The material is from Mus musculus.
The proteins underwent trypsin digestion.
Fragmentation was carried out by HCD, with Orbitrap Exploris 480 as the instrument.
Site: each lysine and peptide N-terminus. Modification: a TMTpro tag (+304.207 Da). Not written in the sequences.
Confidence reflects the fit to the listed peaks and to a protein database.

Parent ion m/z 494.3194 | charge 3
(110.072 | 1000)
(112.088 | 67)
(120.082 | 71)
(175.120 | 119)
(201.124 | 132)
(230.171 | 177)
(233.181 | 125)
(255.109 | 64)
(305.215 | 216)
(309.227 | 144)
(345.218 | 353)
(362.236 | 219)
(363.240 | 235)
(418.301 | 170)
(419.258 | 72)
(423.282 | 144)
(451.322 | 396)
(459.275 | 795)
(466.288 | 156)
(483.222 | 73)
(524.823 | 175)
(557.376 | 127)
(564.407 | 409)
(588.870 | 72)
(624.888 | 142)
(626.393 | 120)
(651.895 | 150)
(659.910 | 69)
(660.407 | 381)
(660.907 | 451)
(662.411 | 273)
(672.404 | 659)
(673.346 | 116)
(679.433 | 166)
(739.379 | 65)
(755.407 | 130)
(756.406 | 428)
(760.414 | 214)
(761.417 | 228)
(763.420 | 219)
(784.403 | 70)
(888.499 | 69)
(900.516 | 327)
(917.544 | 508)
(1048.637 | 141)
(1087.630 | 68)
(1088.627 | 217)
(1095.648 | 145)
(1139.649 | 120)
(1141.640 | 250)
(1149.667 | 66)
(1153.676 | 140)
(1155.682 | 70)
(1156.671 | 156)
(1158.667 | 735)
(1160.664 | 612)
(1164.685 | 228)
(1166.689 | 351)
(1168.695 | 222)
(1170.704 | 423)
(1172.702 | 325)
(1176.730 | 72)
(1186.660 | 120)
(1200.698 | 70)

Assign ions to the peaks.
451.32 [y1 +K] | 564.41 [y2 +L] | 679.43 [y3 +D] | 418.30 [b1 +I] | 345.22 [b3(2+) +RD] | 917.54 [b5 +ID] | 459.28 [b5(2+)] | 662.41 [y3-17] | 557.38 [b2-17] | 672.40 [b3-17] | 900.52 [b5-17] | 112.09 [imm. R-17] | 305.22 [intact tag]

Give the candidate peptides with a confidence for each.
IRDIDLK (99%)

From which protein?
Serine/arginine-rich splicing factor 5 (Srsf5, O35326), residues 30 to 36; number of other genes with the same peptide: 1.

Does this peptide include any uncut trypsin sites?
Yes: after R2 (1 in all).